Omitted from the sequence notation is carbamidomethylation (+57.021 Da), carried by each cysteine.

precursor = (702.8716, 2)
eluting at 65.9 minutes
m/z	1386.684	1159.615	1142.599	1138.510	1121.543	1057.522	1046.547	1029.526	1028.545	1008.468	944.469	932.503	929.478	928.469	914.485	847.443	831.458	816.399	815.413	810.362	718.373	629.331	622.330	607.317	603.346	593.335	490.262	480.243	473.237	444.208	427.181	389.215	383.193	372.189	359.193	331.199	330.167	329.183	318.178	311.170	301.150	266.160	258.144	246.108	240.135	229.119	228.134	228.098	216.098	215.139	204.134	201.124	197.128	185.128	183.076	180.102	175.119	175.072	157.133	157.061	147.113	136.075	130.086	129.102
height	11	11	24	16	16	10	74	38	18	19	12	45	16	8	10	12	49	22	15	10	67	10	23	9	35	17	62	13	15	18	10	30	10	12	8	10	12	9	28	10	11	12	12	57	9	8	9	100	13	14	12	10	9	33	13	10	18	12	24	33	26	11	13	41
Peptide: SSALNTLDITANGK [0.99]
PTMs: none; Formula: C58H101N17O23; Share of listed intensity explained: 73%; Bond coverage: 12 of 13; Protein match: Cilia- and flagella-associated protein 52 (g.14670, A0A1B6GZ07); Position in protein: 585-598; Measured neutral mass: 1403.729 Da
Fragment annotation: 129.102: y1-H2O, 130.086: y1-NH3, 147.113: y1, 157.061: b2-H2O, 157.133: int(AL-CO), 175.072: b2, 185.128: int(AL), 197.128: int(TL-H2O), 201.124: int(LD-CO), 204.134: y2, 215.139: int(TL), 216.098: int(NT), 228.098: b3-H2O, 228.134: int(LN), 229.119: int(LD), 246.108: b3, 301.150: y3-NH3, 311.170: int(LNT-H2O), 318.178: y3, 329.183: int(LNT), 330.167: int(TLD), 331.199: a4, 359.193: b4, 372.189: y4-NH3, 389.215: y4, 444.208: int(NTLD), 473.237: b5, 490.262: y5, 603.346: y6, 718.373: y7, 831.458: y8, 932.503: y9, 1028.545: y10-H2O, 1029.526: y10-NH3, 1046.547: y10, 1142.599: y11-NH3

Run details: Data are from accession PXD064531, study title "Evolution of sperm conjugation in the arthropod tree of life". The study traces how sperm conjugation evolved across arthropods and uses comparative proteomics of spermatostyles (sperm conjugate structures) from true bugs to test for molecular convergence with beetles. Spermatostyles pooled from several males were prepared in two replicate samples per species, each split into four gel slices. Protease: trypsin. The mass spectrometer used for acquisition was Orbitrap Fusion Lumos.